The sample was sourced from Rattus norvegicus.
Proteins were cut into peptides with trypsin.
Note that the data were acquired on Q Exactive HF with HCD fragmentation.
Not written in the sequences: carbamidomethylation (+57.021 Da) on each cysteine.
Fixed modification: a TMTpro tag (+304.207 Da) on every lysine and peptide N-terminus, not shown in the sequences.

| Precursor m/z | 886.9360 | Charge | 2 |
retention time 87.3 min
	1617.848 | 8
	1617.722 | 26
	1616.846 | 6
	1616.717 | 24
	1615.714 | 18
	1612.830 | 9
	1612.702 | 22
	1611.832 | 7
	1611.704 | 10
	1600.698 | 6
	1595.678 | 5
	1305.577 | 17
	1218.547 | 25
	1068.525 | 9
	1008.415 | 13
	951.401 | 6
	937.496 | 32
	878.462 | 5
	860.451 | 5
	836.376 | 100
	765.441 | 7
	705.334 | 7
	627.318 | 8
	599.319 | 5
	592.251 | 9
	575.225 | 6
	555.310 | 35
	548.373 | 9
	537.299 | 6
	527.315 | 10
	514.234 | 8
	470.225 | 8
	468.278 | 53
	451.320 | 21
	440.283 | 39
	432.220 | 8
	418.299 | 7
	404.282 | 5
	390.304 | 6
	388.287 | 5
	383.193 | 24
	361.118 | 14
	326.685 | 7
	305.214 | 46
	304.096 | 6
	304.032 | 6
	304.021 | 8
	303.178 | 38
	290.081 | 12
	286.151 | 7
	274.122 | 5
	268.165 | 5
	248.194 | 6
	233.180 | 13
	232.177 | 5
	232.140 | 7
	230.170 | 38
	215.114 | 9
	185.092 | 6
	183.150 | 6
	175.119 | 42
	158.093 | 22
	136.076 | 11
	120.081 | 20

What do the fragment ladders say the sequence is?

Neutral mass 1771.857 Da (precursor m/z 886.9360, 2+).

y ladder, read from the C-terminal end, beginning with water plus a proton (19.018):
y1 175.119: +156.101 = R
y2 232.140: +57.021 = G
y3 303.178: +71.038 = A
y4 432.220: +129.042 = E
y5 592.251: +160.031 = C(+57.02)
y6 705.334: +113.083 = L/I
y7 836.376: +131.042 = M
y8 951.401: +115.025 = D
y9 1008.415: +57.014 = G
From: last y ion; to: whole peptide (MH+); difference: 764.45 = an open gap

b-ion series, N-terminus onward, starting at 1.007 (a proton):
b1 468.278: +467.271 = Y with the terminal +304.21
b2 555.310: +87.032 = S
b4 765.441: +210.131 = possibly L/I + P (order not shown)
b6 937.496: +172.055 = possibly D + G (order not shown)

So far the sequence reads YS<210.131>GDMLCEAGR, with masses in place of the unread parts. L stands for leucine or isoleucine, which have the same mass.

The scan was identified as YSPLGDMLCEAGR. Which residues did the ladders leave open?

210.131 = PL (calculated 210.137)
Total: 1771.856 Da calculated, 1771.857 Da from the precursor.

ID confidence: 99%
Ions assigned:
175.119,y(1)
232.140,y(2)
303.178,y(3)
432.220,y(4)
592.251,y(5)
705.334,y(6)
836.376,y(7)
951.401,y(8)
1008.415,y(9)
468.278,b(1)
555.310,b(2)
765.441,b(4)
937.496,b(6)
158.093,y(1)-NH3
215.114,y(2)-NH3
286.151,y(3)-NH3
575.225,y(5)-NH3
537.299,b(2)-H2O
440.283,a(1)
527.315,a(2)
185.092,internal SP
268.165,internal PLG
274.122,internal LC
290.081,internal CE
304.096,internal GDM
361.118,internal CEA
383.193,internal PLGD
514.234,internal PLGDM
627.318,internal PLGDML
136.076,imm(Y)
305.214,cleaved tag